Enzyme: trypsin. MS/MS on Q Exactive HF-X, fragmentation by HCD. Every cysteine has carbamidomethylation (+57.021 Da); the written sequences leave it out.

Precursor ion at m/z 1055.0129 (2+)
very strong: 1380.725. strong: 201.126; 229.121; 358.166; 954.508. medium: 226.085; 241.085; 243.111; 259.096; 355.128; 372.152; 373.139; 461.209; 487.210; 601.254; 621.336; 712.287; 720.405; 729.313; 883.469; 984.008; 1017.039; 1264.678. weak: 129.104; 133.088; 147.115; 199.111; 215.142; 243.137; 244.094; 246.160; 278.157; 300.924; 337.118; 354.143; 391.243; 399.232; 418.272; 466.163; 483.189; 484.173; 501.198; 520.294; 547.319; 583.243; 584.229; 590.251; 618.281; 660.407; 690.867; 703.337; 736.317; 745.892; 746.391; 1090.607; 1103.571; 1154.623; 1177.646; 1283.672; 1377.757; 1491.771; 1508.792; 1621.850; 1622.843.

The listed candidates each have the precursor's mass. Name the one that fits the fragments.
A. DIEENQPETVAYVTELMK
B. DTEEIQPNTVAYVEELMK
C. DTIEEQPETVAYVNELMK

A = DIEENQPETVAYVTELMK. b and y ions that find a matching peak: 17 for A, 3 for B and 3 for C.

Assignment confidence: probable
Fragment ions: 1380.725 is y12, 201.126 is a2, 229.121 is b2, 358.166 is b3, 954.508 is y8, 729.313 is b6, 621.336 is y5, 487.210 is b4, 259.096 is int EE, 601.254 is b5, 243.111 is int NQ, 883.469 is y7, 712.287 is b6-17, 720.405 is y6, 355.128 is int EEN-18, 373.139 is int EEN, 226.085 is int EN-18, 241.085 is int EE-18, 1154.623 is y10, 278.157 is y2, 243.137 is int IE, 391.243 is y3, 147.115 is y1, 1622.843 is y14, 746.391 is y13-18^2 M+1, 501.198 is int EENQ, 129.104 is y1-18, 1491.771 is y13-17, 745.892 is y13-18^2, 1283.672 is y11, 244.094 is int EN, 215.142 is int IE-28, 690.867 is y12^2, 1508.792 is y13, 583.243 is b5-18, 584.229 is b5-17
Likely interfering peptide: AAPTFDELSSSTEILETGIK (2+, m/z 1055.04): 418.272 is y4, 547.319 is y5, 1090.607 is y10, 1177.646 is y11, 1264.678 is y12, 1377.757 is y13